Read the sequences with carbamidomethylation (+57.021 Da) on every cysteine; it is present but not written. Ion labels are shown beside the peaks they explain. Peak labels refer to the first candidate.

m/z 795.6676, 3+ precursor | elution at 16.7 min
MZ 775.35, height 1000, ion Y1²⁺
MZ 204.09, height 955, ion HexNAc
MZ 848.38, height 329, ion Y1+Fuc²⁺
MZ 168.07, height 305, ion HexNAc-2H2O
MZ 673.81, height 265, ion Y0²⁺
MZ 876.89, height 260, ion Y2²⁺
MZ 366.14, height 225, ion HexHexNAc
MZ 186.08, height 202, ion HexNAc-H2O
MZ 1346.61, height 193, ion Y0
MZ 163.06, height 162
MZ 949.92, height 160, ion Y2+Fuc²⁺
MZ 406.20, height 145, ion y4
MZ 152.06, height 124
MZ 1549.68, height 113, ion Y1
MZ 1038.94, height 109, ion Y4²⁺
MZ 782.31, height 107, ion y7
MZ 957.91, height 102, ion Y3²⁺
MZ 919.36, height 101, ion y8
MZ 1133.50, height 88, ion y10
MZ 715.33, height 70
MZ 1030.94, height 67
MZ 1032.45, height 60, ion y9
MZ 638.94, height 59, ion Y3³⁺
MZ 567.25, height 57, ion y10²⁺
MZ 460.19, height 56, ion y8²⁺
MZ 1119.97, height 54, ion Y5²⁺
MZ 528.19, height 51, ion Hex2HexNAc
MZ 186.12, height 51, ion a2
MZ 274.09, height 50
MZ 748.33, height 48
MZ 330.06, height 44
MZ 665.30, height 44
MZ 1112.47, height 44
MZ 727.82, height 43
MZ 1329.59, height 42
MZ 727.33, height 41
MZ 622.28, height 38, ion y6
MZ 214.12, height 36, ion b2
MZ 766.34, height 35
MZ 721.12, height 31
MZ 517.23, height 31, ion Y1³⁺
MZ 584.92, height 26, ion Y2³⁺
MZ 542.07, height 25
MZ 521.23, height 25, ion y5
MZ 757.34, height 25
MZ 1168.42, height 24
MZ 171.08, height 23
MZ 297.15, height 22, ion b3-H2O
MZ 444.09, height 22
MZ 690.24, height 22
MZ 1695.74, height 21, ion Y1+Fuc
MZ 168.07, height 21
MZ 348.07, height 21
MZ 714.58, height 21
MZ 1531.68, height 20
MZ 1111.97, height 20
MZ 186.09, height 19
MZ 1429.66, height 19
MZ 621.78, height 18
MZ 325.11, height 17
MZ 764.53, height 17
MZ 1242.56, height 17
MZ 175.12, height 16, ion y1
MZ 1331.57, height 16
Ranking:
  N[Glycan:HexNAc2Hex3Fuc1]VTLHCTDGSSR (90%)
Modified residues: an N-glycan of composition HexNAc2Hex3Fuc1 on N1
Molecular formula: C92H153N21O50S
Calculated mass: 2383.9796 Da
Precursor mass error: +0.6 ppm
Measured neutral mass: 2383.981 Da

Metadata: Protease: trypsin. Fragmentation: HCD.